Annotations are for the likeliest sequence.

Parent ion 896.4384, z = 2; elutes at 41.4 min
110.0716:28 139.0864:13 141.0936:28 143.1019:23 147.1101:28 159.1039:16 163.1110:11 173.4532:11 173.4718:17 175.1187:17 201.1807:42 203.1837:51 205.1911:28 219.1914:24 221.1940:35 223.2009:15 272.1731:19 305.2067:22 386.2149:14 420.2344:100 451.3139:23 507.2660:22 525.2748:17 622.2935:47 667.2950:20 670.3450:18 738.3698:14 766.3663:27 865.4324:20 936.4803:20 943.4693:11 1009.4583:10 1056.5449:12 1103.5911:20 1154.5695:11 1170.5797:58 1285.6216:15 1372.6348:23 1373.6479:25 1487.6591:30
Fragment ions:
110.0716 → imm H
175.1187 → y(1)
272.1731 → y(2)
386.2149 → y(3)
420.2344 → b(1)
507.2660 → b(2)
622.2935 → b(3)
670.3450 → y(5)
943.4693 → y(7)
1009.4583 → b(6)
1056.5449 → y(8)
1170.5797 → y(9)
1285.6216 → y(10)
1372.6348 → y(11)
1373.6479 → y(11) isotope
Best match: [+304.2054]-DSN[+0.9840]NLC[+57.0215]LHFNPR - 99%
PTMs: an iTRAQ 8-plex tag on the N-terminus, deamidation on N3 and carbamidomethylation on C6; Error: -3.0 ppm; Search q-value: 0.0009; Measured neutral mass: 1790.862 Da

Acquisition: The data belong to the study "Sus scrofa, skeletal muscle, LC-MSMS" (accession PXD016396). Species sampled: Sus scrofa domesticus. The sample: run type: fraction series; strain: Duroc x Landrace x Large White crossbred; material: longissimus dorsi skeletal muscle; multiplexed diets: control (1.31% lysine), lysine deficiency (0.83% lysine), lysine rescue, pooled reference; fraction: 14. Digest: trypsin. Fragmentation was carried out by HCD, with Orbitrap Fusion as the instrument.